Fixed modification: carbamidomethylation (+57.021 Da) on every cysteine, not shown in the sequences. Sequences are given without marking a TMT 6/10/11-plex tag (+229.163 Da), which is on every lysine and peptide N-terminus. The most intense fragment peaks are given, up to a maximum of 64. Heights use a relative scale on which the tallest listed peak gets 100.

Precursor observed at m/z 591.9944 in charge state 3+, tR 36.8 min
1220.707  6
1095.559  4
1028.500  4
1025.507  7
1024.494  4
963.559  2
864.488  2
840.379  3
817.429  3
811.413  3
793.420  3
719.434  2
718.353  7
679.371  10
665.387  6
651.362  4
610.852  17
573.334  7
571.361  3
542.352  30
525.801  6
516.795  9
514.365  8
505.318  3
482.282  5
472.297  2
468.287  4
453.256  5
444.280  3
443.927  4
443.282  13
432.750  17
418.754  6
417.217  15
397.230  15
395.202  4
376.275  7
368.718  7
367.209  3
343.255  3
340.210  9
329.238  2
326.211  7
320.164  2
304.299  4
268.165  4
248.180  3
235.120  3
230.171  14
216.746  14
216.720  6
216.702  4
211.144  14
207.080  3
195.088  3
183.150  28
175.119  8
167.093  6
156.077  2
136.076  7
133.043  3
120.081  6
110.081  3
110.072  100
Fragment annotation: 110.07 -> H immonium | 167.09 -> internal-HG-CO | 183.15 -> internal-PI-CO | 195.09 -> internal-HG | 207.08 -> y2 | 211.14 -> internal-PI | 230.17 -> intact tag | 235.12 -> internal-HP | 268.17 -> internal-PIG | 320.16 -> y3 | 329.24 -> b1 | 340.21 -> b4++ | 368.72 -> b5++ | 395.20 -> internal-SLGH | 397.23 -> b6++ | 417.22 -> y4 | 432.75 -> b7++ | 443.28 -> b2 | 482.28 -> b8++ | 516.80 -> b9-H2O++ | 525.80 -> b9++ | 542.35 -> b3 | 573.33 -> b10-H2O++ | 610.85 -> b11++ | 811.41 -> y8 | 864.49 -> b7 | 963.56 -> b8 | 1095.56 -> y12 | 1220.71 -> b11
Putative IDs:
1. VNVHGGAVSLGHPIGM (confident, 99%)
Precursor error: +3.1 ppm
Explained intensity: 68%
Backbone bonds with an ion: 13 of 15
From protein: Acetyl-CoA acetyltransferase, mitochondrial (Acat1, P17764)
Location: 371-386
Observed mass: 1772.961 Da
Order not fixed by the main ion series: L10-G11, G15-M16

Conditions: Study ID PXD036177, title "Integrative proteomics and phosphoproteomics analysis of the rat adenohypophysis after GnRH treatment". Sample: Rattus norvegicus. Sample details: material: adenohypophysis; multiplexed conditions: negative control and GnRH (gonadorelin) treated. The peptides result from digestion with trypsin. For these measurements the instrument was Q Exactive HF and fragmentation was done by HCD.